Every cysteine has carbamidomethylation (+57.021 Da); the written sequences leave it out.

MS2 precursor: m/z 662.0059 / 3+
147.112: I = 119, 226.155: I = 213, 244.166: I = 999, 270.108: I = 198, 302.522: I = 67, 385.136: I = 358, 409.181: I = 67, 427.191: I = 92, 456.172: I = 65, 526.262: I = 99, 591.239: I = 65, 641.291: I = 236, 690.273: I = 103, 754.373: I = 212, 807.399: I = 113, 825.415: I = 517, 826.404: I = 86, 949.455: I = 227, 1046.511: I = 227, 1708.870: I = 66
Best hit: TSTHVDLALPGDDAYALPK, 99%
Modified residues: none
Precursor mass error: +0.5 ppm
Share of listed intensity explained: 91%
Backbone bonds with an ion: 9 of 18
Precursor neutral mass: 1982.996 Da
Peak annotations: {"y1": 147.112, "y2-H2O": 226.155, "y2": 244.166, "int PGD": 270.108, "int PGDD": 385.136, "b4-H2O": 409.181, "b4": 427.191, "int PGDDA": 456.172, "b5": 526.262, "b6": 641.291, "b7": 754.373, "b8-H2O": 807.399, "b8": 825.415, "y9": 949.455, "y10": 1046.511}

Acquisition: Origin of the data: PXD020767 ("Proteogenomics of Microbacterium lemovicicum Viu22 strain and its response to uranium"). Species sampled: Microbacterium sp. LEw-1055. Experimental condition: strain: Viu22. Digestion enzyme: trypsin. The data come from Q Exactive HF.